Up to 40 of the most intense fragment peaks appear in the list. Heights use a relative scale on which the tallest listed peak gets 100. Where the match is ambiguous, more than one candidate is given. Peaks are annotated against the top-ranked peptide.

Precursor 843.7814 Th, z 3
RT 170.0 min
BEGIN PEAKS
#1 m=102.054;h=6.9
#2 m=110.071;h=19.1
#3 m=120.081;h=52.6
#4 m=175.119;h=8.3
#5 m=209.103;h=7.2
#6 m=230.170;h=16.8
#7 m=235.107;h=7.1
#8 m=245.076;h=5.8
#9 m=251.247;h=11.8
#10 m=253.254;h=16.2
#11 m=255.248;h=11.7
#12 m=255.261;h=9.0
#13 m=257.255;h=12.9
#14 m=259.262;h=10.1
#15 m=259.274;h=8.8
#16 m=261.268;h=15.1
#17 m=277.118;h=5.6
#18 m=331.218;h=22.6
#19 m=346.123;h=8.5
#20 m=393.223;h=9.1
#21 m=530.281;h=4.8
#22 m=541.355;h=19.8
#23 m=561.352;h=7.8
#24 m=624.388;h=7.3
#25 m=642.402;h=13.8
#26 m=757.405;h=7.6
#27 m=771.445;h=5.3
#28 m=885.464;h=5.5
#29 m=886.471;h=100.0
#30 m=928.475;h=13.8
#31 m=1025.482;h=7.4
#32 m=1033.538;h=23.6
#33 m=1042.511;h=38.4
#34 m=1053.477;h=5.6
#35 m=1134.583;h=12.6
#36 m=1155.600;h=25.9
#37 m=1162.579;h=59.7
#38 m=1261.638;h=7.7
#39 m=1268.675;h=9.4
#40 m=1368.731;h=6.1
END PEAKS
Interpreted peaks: 175.119 = y1 +R | 393.223 = y3 +AF | 530.281 = y4 +H | 757.405 = y7 +GGL | 928.475 = y9 +GN | 1042.511 = y10 +N | 1155.600 = y11 +I | 1268.675 = y12 +I | 331.218 = b1 +[TMT6plex]-T | 541.355 = b3 +PL | 642.402 = b4 +T | 771.445 = b5 +E | 886.471 = b6 +D | 1033.538 = b7 +F | 1162.579 = b8 +E | 1261.638 = b9 +V | 1025.482 = y10-NH3 | 624.388 = b4-H2O | 1134.583 = a8 | 209.103 = internal HA | 245.076 = internal ED | 277.118 = internal FE | 346.123 = internal TED | 102.054 = imm. E | 110.071 = imm. H | 120.081 = imm. F | 230.170 = cleaved tag
Sequence: [TMT6plex]-TPLTEDFEVIINGNGGLHAFR
Posterior probability: 99%
PTMs: a TMT 6/10/11-plex tag on the N-terminus; Elemental formula: C111[13C]4H178N29[15N]O34; Monoisotopic mass: 2528.3226 Da; Protein: Uncharacterized protein (MGAL_10B092382B, A0A8B6HP92); Protein positions: 803-823; Neutral mass: 2528.322 Da

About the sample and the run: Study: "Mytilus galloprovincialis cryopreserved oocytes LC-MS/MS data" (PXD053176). Origin (species): Mytilus galloprovincialis. Protein digestion was performed with trypsin. Tandem mass spectra were obtained on LTQ Orbitrap Elite.